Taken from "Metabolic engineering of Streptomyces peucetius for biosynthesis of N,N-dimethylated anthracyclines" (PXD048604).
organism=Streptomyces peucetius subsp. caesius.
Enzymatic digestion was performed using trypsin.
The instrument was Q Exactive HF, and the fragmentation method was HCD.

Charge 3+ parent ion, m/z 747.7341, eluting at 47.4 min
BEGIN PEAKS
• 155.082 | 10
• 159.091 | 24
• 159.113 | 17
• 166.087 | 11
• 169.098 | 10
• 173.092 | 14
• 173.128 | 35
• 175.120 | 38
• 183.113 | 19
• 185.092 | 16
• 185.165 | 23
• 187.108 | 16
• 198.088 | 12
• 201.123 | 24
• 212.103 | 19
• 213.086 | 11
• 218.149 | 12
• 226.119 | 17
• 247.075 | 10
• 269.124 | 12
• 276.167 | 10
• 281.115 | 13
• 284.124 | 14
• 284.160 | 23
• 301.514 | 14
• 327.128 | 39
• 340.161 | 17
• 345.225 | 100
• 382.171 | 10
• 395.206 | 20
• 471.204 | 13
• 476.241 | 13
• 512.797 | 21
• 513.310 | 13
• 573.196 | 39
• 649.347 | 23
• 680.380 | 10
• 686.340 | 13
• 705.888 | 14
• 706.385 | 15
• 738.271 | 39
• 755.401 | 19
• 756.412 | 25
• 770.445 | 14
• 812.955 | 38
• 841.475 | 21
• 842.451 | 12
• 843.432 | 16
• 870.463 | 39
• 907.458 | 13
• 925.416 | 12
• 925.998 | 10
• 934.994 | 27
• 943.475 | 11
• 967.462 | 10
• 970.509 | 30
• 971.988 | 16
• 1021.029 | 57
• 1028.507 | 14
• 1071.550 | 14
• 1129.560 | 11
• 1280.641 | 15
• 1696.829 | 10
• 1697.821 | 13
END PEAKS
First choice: VTTAEDLTLGTDRLPPTDGLR (firm)
Calculated mass: 2240.1648 Da
Precursor error: +7.0 ppm
Share of listed intensity explained: 47%
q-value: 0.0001
Protein: Phospho-sugar mutase (OGH68_23005, A0ABY6ICX2)
Residues: 467-487
Taxon: Streptomyces peucetius
Residues whose order the peaks leave open: G10-D12, R13-L14, P15-D18, G19-L20
Fragment assignments: 175.120 [y1 +R], 345.225 [y3 +GL], 755.401 [y7], 512.797 [y9++ +RL], 649.347 [y12++ +GTD], 705.888 [y13++ +L], 756.412 [y14++ +T], 812.955 [y15++ +L], 870.463 [y16++ +D], 934.994 [y17++ +E], 970.509 [y18++ +A], 1021.029 [y19++ +T], 1071.550 [y20++ +T], 201.123 [b2 +VT], 1280.641 [y12-NH3], 183.113 [b2-H2O], 284.160 [b3-H2O], 173.128 [a2], 155.082 [TA-H2O internal], 173.092 [TA internal], 706.385 [y13++ M+1]